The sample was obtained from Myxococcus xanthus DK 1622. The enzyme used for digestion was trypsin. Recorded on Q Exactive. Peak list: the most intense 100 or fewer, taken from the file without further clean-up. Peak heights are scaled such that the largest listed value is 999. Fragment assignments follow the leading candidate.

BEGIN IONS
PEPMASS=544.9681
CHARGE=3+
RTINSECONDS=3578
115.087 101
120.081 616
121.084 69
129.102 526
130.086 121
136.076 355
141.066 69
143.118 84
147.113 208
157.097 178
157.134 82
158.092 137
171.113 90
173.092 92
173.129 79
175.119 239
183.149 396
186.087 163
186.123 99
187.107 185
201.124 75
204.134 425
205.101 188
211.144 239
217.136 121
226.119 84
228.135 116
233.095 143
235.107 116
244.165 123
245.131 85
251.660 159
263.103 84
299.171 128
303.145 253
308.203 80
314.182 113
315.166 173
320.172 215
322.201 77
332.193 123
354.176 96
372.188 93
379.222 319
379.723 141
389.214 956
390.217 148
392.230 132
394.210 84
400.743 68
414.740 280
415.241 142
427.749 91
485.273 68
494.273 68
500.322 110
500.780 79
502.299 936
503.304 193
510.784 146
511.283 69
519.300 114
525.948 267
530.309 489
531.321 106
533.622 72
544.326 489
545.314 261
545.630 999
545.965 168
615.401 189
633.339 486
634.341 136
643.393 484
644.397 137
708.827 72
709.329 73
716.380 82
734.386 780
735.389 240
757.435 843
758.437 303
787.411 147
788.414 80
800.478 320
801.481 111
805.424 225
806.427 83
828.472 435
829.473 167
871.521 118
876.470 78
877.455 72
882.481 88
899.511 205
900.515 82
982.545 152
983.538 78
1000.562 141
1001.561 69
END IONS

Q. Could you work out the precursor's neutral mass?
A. Multiplying (m/z − 1.00728) by 3 gives a neutral mass of 1631.882 Da.

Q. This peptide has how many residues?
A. Its length is 15 residues.

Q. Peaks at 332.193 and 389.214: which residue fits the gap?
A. The step is 57.021; glycine (G) has residue mass 57.021 and matches it.

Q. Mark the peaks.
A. 147.113 is y1+ +K, 204.134 is y2+ +G, 332.193 is y3+ +Q, 389.214 is y4+ +G, 502.299 is y5+ +L, 633.339 is y6+ +M, 734.386 is y7+ +T, 805.424 is y8+ +A, 876.470 is y9+ +A, 320.172 is b2+ +YR, 530.309 is b4+ +PI, 643.393 is b5+ +L, 322.201 is b5++, 757.435 is b6+ +N, 379.222 is b6++, 828.472 is b7+ +A, 414.740 is b7++, 899.511 is b8+ +A, 1000.562 is b9+ +T, 500.780 is b9++, 129.102 is y1-H2O+, 130.086 is y1-NH3+, 186.123 is y2-H2O+, 187.107 is y2-NH3+, 314.182 is y3-H2O+, 315.166 is y3-NH3+, 372.188 is y4-NH3+, 485.273 is y5-NH3+, 716.380 is y7-H2O+, 787.411 is y8-H2O+, 394.210 is y8-H2O++, 303.145 is b2-NH3+, 882.481 is b8-NH3+, 982.545 is b9-H2O+, 615.401 is a5+, 800.478 is a7+, 871.521 is a8+, 143.118 is internal-LG-CO, 158.092 is internal-NA-CO, 171.113 is internal-LG, 173.092 is internal-AT, 183.149 is internal-PI-CO, 186.087 is internal-NA, 205.101 is internal-TM-CO, 211.144 is internal-PI, 217.136 is internal-ML-CO, 228.135 is internal-LN, 233.095 is internal-TM, 245.131 is internal-ML, 299.171 is internal-LNA, 136.076 is Y immonium, 379.723 is b6++ iso1, 390.217 is y4+ iso1, 415.241 is b7++ iso1, 503.304 is y5+ iso1, 634.341 is y6+ iso1, 644.397 is b5+ iso1, 735.389 is y7+ iso1, 758.437 is b6+ iso1, 788.414 is y8-H2O+ iso1, 801.481 is a7+ iso1, 806.427 is y8+ iso1, 829.473 is b7+ iso1, 900.515 is b8+ iso1, 1001.561 is b9+ iso1

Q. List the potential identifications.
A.
1) YRPILNAATMLGQGK (confidence 0.99)